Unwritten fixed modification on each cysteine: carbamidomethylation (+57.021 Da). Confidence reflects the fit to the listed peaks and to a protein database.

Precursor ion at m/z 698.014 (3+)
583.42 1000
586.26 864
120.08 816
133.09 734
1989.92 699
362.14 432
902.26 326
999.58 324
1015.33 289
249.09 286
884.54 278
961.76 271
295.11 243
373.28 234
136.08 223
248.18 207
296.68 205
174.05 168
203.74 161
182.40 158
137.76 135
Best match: TM(ox)MMNIENLNWDPLLLK [0.80]
Measured neutral mass: 2091.020 Da
Labelled peaks:
b2+ 249.09
y3+ 373.28
y5+ 583.42
y7+ 884.54

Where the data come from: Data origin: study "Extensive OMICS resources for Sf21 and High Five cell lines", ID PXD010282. The study covers Spodoptera frugiperda and Trichoplusia ni. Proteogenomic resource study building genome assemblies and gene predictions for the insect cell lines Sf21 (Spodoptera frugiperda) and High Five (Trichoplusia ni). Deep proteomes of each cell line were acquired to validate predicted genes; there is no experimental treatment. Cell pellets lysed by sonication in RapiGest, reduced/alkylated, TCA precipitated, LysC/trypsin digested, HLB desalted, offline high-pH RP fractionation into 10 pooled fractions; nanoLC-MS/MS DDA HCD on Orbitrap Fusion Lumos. The sample: strain: High Five; material: cells; extract: tryptic peptides, high pH reversed-phase prefractionated; method: MaxQuant Andromeda peak list, HCD FTMS. Protein digestion was performed with trypsin. These are deconvoluted peaks, so an ion of higher charge, the precursor included, can appear at its 1+ m/z.